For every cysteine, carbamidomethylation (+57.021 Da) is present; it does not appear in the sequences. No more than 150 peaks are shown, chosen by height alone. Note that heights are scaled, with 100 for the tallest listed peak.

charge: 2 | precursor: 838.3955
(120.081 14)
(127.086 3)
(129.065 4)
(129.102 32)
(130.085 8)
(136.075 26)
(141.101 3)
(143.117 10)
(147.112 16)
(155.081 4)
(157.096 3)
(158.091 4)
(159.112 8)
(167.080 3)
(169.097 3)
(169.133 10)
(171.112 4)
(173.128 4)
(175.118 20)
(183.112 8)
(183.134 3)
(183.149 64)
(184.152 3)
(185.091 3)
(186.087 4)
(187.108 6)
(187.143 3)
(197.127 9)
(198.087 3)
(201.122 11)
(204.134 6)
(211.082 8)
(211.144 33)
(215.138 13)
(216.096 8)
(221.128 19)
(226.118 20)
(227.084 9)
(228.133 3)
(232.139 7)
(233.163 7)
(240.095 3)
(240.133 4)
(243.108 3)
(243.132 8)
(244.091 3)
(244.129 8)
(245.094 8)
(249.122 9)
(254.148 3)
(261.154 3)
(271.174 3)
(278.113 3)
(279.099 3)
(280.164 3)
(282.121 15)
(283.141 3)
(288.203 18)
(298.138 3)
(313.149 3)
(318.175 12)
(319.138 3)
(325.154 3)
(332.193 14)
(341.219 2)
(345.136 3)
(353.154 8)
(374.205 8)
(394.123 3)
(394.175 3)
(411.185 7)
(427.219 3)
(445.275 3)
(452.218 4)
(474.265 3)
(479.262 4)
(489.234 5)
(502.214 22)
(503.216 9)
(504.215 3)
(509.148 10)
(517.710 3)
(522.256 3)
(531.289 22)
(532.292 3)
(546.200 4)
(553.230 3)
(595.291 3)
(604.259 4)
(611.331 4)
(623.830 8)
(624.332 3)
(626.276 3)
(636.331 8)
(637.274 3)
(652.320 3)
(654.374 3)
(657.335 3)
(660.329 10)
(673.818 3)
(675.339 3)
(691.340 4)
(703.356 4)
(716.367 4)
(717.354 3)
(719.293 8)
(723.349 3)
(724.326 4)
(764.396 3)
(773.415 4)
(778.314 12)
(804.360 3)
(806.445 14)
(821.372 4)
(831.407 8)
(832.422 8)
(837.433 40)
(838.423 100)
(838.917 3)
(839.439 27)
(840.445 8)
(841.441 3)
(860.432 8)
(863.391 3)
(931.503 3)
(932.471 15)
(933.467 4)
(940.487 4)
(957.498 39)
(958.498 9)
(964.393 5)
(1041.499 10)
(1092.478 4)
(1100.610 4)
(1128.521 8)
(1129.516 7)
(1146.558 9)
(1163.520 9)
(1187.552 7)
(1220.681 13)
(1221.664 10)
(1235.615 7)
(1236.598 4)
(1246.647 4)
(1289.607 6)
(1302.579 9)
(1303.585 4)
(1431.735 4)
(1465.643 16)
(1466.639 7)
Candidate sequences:
* PIYDDDPSLEGGVNGK (confidence 0.99)
Theoretical neutral mass: 1674.7737 Da
Error: +1.6 ppm
Explained intensity: 31%
Bond coverage: 12 of 15
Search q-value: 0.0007
Protein match: DNA (cytosine-5)-methyltransferase 1 (DNMT1, P26358)
Location: 441-456
Species: Homo sapiens
Observed mass: 1674.776 Da
Order not shown by the fragments: P1-I2, P7-S8, G12-V13
Assigned peaks:
147.112 y1 +K
204.134 y2 +G
318.175 y3 +N
474.265 y5 +GV
531.289 y6 +G
660.329 y7 +E
773.415 y8 +L
957.498 y10 +PS
1187.552 y12 +DD
1302.579 y13 +D
1465.643 y14 +Y
211.144 b2 +PI
374.205 b3 +Y
489.234 b4 +D
604.259 b5 +D
719.293 b6 +D
129.102 y1-H2O
130.085 y1-NH3
187.108 y2-NH3
724.326 y14-H2O(2+)
183.149 a2
244.091 int(EGG)
394.123 int(YDD)
427.219 int(PSLE)
509.148 int(YDDD)
136.075 immonium Y
184.152 a2 13C
532.292 y6 13C
958.498 y10 13C
1303.585 y13 13C
1466.639 y14 13C

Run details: The biological material was derived from Homo sapiens. Proteins were digested with trypsin. Instrument: LTQ Orbitrap Elite, HCD.